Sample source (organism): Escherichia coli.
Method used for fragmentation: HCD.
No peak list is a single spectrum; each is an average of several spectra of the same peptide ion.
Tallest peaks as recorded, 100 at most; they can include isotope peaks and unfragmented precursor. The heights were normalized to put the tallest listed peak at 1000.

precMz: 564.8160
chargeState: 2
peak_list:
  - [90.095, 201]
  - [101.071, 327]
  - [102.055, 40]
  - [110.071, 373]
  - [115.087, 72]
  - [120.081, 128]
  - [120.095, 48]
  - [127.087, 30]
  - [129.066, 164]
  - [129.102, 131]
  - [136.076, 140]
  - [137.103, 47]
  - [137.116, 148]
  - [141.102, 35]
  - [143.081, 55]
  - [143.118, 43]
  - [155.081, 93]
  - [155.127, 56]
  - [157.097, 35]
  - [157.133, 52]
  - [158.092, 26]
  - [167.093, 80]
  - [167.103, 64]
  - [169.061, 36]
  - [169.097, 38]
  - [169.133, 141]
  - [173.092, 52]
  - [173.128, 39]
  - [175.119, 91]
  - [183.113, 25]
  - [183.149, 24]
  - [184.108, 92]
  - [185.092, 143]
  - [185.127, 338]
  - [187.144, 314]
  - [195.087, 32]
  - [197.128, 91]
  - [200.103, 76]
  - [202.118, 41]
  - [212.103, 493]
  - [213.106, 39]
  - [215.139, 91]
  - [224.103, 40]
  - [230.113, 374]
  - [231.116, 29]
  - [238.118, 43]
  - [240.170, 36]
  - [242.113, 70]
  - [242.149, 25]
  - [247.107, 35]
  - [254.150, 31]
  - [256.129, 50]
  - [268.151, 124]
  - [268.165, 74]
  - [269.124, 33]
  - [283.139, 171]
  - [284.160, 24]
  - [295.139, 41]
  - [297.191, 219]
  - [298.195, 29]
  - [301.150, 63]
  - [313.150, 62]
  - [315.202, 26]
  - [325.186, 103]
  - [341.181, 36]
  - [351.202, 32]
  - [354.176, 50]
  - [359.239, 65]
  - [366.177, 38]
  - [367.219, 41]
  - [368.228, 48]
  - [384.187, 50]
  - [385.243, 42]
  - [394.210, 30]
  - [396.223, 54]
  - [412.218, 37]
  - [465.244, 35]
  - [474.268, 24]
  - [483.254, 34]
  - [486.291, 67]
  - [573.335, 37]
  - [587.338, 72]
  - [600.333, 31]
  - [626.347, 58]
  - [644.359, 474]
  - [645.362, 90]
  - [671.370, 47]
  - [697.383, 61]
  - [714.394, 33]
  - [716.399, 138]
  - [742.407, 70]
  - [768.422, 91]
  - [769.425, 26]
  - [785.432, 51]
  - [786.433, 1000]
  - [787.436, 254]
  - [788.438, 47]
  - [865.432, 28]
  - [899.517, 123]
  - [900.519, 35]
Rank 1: GATIAAGTTVTR[Label:13C(6)15N(4)] [99%]
Molecular formula: C40[13C]6H83N11[15N]4O17
Theoretical neutral mass: 1127.6174 Da
Matched intensity: 55%
Species: Escherichia coli
Order taken from the database: G1-A2, V10-T11
Peak identities: 786.433 -> y8, 212.103 -> b3-H2O, 644.359 -> y6, 230.113 -> b3, 185.127 -> y1, 101.071 -> a2, 187.144 -> TI-CO internal, 787.436 -> y8 13C, 129.066 -> b2, 899.517 -> y9, 325.186 -> b4-H2O, 155.081 -> AT-H2O internal, 215.139 -> TI internal, 768.422 -> y8-H2O, 197.128 -> TI-H2O internal, 645.362 -> y6 13C, 200.103 -> AAG internal, 268.165 -> y2-H2O, 587.338 -> y5, 115.087 -> AA-CO internal, 486.291 -> y4, 301.150 -> AAGT internal, 697.383 -> y7-H2O, 626.347 -> y6-H2O, 143.081 -> AA internal, 396.223 -> b5-H2O, 173.092 -> AT internal, 788.438 -> y8 13C2, 385.243 -> y3, 202.118 -> a3, 213.106 -> b3-H2O 13C, 900.519 -> y9 13C, 231.116 -> b3 13C, 769.425 -> y8-H2O 13C